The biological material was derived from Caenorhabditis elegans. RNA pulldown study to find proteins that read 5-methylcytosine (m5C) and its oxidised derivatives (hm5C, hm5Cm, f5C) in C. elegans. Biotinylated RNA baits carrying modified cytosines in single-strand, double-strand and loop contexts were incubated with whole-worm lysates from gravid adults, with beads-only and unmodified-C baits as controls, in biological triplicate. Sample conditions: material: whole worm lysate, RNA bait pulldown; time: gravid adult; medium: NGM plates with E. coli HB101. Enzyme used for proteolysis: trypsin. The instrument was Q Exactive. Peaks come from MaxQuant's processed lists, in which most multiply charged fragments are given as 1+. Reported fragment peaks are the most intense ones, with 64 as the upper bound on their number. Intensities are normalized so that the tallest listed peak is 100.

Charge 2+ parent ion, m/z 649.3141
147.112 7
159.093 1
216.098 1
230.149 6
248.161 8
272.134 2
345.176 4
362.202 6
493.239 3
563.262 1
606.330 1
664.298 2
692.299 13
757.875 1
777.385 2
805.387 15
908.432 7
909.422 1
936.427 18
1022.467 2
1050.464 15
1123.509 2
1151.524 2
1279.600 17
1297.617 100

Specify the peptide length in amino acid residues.
Length: 10 residues.

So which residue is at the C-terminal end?
K, lysine.

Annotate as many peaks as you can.
y1+ +K at 147.11 | y2+ +T at 248.16 | y3+ +N at 362.20 | y4+ +M at 493.24 | y5+ +L at 606.33 | b2+ +RD at 272.13 | b4+ +YQ at 563.26 | b5+ +E at 692.30 | b6+ +L at 805.39 | b7+ +M at 936.43 | b8+ +N at 1050.46 | b9+ +T at 1151.52 | y2-H2O+ at 230.15 | y3-NH3+ at 345.18 | y9-H2O+ at 1123.51 | a6+ at 777.39 | a7+ at 908.43 | a8+ at 1022.47 | precursor+ at 1297.62 | internal NT at 216.10

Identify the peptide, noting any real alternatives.
RDYQELMNTK (confidence 99%)

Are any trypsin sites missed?
Missed sites: 1, after R1.